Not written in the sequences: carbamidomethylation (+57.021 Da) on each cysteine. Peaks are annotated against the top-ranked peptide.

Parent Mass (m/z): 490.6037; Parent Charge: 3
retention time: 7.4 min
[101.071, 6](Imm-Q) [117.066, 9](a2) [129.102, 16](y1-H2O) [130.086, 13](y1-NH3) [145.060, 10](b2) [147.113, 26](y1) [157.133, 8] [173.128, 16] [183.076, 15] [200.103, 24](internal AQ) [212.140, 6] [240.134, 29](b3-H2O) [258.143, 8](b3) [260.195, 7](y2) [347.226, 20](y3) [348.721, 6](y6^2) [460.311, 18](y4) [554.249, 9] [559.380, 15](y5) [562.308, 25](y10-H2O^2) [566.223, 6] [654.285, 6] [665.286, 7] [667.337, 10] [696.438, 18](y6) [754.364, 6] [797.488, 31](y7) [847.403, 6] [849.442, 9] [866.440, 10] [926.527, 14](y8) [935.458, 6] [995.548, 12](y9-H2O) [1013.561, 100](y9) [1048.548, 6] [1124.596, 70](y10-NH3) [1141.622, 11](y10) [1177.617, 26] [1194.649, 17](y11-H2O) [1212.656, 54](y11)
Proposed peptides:
1. GSIAQSETHVLSIK | secure
Precursor error: +0.5 ppm
Explained intensity: 79%
Bonds covered: 12 of 13
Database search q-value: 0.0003
Residues the ladder does not order: G1-S2

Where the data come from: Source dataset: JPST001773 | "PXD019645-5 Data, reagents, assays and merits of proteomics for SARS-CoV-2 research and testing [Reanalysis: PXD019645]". Cleaved with trypsin. Run on Orbitrap Fusion Lumos.